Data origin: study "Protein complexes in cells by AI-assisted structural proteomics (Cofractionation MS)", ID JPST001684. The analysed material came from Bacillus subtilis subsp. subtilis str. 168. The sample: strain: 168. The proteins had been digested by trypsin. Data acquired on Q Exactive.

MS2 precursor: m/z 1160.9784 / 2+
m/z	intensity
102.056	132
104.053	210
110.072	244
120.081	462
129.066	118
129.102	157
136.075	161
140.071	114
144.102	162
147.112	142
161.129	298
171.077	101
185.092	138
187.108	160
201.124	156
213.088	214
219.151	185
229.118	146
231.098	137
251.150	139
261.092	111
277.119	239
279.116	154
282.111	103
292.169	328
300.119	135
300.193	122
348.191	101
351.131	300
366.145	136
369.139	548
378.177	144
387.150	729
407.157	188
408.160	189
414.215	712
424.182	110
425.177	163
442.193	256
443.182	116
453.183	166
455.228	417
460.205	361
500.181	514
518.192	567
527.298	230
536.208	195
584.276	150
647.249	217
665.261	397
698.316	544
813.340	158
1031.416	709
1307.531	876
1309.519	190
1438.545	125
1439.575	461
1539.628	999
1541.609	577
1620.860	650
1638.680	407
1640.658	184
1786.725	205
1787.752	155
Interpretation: no reliable match
Neutral mass: 2319.942 Da